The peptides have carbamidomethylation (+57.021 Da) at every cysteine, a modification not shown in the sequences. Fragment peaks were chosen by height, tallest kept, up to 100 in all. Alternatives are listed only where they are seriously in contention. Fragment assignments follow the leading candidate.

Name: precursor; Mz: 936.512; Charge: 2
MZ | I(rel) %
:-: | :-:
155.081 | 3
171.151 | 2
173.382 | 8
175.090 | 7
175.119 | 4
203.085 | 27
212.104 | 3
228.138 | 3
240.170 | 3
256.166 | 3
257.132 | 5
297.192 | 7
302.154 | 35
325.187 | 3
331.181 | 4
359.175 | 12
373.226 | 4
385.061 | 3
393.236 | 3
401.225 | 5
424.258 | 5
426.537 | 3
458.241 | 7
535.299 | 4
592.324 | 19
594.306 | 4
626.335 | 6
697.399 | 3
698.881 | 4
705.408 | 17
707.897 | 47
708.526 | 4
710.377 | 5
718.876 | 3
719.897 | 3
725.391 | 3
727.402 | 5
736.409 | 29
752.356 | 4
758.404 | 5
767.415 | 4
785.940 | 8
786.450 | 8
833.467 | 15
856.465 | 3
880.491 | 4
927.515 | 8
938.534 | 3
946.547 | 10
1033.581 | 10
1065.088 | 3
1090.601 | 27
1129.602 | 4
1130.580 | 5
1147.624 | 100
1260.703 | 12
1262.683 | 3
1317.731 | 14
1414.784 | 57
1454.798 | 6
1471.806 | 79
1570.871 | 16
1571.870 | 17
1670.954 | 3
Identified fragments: 175.119 y1 | 535.299 y4 | 592.324 y5 | 705.408 y6 | 833.467 y7 | 946.547 y8 | 1033.581 y9 | 1090.601 y10 | 1147.624 y11 | 1260.703 y12 | 1317.731 y13 | 1414.784 y14 | 707.897 y14++ | 1471.806 y15 | 736.409 y15++ | 1570.871 y16 | 785.940 y16++ | 203.085 b2 | 302.154 b3 | 401.225 b4 | 458.241 b5 | 1129.602 y11-H2O | 727.402 y15-H2O++ | 594.306 b7-H2O | 1262.683 b14-H2O | 175.090 a2 | 373.226 a4 | 927.515 p-H2O++ | 155.081 internal-GP | 212.104 internal-GPG | 256.166 internal-VVG | 325.187 internal-GPGL | 1571.870 y16 M+1
Best match: AMVVGPGLGGSLQIGNFVR
Conf.: very strong
Chemical formula: C83H138N24O23S
Matched intensity: 82%
Backbone bonds with an ion: 15 of 18
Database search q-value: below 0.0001
Source protein: ADP-dependent (S)-NAD(P)H-hydrate dehydratase (nnr, A0A0D8FWW0)
Organism: Ferrimicrobium acidiphilum
Observed mass: 1871.009 Da
Order taken from the database: A1-M2, N16-V18

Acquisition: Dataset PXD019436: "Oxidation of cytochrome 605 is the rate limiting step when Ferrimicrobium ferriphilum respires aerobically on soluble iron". Taxon: Ferrimicrobium acidiphilum DSM 19497. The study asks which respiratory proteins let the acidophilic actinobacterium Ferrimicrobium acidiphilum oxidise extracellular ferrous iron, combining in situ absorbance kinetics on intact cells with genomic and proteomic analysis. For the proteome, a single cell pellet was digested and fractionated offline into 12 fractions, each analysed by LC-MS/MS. Experimental condition: strain: DSM 19497; material: cells. The sample was digested using trypsin. Mass spectrometer: Orbitrap Fusion. Fragmentation method: HCD.